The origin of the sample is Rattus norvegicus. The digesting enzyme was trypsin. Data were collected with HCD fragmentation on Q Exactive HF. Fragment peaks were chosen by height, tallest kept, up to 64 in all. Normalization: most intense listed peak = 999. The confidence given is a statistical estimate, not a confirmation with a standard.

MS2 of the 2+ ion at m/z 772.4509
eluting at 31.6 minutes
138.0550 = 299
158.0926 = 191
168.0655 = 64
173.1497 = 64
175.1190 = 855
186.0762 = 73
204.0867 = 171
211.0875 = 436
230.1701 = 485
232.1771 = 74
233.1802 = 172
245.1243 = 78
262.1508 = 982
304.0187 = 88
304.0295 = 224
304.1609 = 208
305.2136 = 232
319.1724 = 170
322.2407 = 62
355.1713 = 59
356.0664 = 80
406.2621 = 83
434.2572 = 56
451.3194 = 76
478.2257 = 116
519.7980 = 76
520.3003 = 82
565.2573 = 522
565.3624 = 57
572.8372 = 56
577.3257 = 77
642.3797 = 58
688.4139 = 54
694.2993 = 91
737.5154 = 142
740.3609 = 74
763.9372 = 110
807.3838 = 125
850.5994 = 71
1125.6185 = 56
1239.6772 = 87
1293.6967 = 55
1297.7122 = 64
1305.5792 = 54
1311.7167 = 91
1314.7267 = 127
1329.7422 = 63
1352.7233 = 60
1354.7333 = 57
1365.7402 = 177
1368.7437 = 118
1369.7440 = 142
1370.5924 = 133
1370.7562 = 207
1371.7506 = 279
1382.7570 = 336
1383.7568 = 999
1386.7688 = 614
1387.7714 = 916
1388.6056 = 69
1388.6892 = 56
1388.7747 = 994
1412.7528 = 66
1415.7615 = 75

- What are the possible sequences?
  [TMTpro]-K[TMTpro]LESSESR 99%

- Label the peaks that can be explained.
  y2 at 262.1508, y1 at 175.1190, y5 at 565.2573, tag ion at 305.2136, y1-NH3 at 158.0926, b1 at 737.5154, y7 at 807.3838, y4 at 478.2257, precursor-NH3 2+ at 763.9372, y6 at 694.2993, y2-NH3 at 245.1243, b2 at 850.5994